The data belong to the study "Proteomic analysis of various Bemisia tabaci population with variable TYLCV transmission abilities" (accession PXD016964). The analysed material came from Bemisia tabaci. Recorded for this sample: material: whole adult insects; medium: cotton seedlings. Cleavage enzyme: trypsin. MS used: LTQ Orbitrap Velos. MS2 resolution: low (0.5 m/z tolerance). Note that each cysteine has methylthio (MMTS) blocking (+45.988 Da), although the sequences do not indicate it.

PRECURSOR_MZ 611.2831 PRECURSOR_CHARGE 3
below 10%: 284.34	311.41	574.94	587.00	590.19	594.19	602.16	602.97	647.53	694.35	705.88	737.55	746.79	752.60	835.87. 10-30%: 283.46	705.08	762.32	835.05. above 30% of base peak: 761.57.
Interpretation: YFIDNMEREENIMK
Confidence: 0.90
Modifications: none
Precursor error: -0.3 ppm
From protein: ATP synthase subunit b (BEMITA_LOCUS9379, A0A9P0F666)
Organism: Bemisia tabaci
Neutral mass: 1830.827 Da
Order not shown by the fragments: N5-K14
Explained peaks:
311.41	b_2
647.53	y_10++
705.08	y_11++
761.57	y_12++
835.05	y_13++